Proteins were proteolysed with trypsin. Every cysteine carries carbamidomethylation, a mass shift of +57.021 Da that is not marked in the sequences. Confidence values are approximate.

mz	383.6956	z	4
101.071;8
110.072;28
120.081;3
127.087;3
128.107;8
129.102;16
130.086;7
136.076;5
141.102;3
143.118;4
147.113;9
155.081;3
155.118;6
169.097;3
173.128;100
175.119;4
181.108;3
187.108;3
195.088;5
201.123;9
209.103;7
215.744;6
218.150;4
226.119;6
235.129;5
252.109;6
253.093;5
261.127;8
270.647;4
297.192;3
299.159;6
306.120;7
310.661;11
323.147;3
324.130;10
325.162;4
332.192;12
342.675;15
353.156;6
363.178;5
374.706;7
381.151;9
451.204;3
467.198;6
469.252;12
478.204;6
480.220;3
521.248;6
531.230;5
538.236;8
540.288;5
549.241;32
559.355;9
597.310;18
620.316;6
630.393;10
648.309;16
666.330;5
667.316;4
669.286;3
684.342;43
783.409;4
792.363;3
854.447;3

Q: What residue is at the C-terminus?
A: That is lysine (K).

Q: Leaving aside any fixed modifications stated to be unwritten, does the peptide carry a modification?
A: Modifications to report: none.

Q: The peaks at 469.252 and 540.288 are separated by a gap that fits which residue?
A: The observed gap, 71.036, agrees with the residue mass of alanine (A), 71.037.

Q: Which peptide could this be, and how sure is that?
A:
#1 TVADHGPAVSGAHNAK - 99%

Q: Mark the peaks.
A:
a2: 173.128
y7: 684.342
imm H: 110.072
y6: 597.310
y1-18: 129.102
y7^2: 342.675
y3: 332.192
y4: 469.252
int. ADH: 324.130
b2: 201.123
y1: 147.113
int. ADHG: 381.151
int. AH: 209.103
y1-17: 130.086
int. GPA: 226.119
y6^2: 299.159
int. HN: 252.109
int. SGAH: 353.156
int. HGPA: 363.178
y5: 540.288
y14^2: 666.330
int. HG: 195.088
y4^2: 235.129
int. DH: 253.093
y2: 218.150
y7-17: 667.316
y8: 783.409
y5^2: 270.647
int. PA: 169.097
int. GP: 155.081
int. AH-28: 181.108
int. PA-28: 141.102
y9: 854.447
int. AHN: 323.147
int. GP-28: 127.087
int. VS: 187.108

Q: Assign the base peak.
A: m/z 173.128 is labelled a2, which refers to the first 2 residues (TV), charge 1+, minus CO.

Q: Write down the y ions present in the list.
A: y1, y2, y3, y4, y5, y6, y7, y8, y9 and y14.

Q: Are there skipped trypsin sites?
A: Missed cleavages: none.

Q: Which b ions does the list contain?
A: b2.